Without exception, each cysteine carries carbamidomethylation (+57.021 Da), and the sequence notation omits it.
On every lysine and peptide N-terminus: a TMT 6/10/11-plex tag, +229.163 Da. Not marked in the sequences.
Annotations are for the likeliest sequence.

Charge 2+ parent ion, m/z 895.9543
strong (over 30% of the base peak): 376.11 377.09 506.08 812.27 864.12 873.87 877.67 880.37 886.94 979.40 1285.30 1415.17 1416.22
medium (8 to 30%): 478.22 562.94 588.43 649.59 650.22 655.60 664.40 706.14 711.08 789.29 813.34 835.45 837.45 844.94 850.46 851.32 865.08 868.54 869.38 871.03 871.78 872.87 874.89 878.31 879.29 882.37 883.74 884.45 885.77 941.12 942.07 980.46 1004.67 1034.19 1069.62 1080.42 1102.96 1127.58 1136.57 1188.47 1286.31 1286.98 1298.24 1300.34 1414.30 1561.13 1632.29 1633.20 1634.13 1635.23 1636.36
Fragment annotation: 376.11 -> y1 +K; 711.08 -> y4 +GYD; 812.27 -> y5 +T; 941.12 -> y6 +E; 1127.58 -> y7 +W; 1285.30 -> y9 +GT; 1414.30 -> y10 +E; 506.08 -> b2 +FE; 562.94 -> b3 +G; 664.40 -> b4 +T; 850.46 -> b5 +W; 979.40 -> b6 +E; 1080.42 -> b7 +T; 1300.34 -> b9 +GY; 478.22 -> a2; 886.94 -> precursor-H2O++; 813.34 -> y5 isotope; 942.07 -> y6 isotope; 980.46 -> b6 isotope; 1286.31 -> y9 isotope
Peptide matches:
#1 FEGTWETGYDK (very high)
PTMs: only the fixed ones; Chemical formula: C77[13C]8H121N15[15N]2O25; Calculated monoisotopic mass: 1789.8929 Da; Mass error: +0.7 ppm; Intensity explained: 39%; Cleavages seen: 9 of 10; Precursor neutral mass: 1789.894 Da; Order taken from the database: G8-Y9

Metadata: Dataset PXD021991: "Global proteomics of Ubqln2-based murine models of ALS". Species listed for the study: Homo sapiens and Mus musculus. Experimental condition: material: hippocampus; tmt channels: Ubqln2 knockout and wild type littermates mixed; method: TMT10-plex SPS-MS3, Orbitrap Fusion; fraction: 5. Enzyme used for proteolysis: trypsin. Fragmentation = CID. Fragment masses are of low resolution, good to about 0.5 m/z.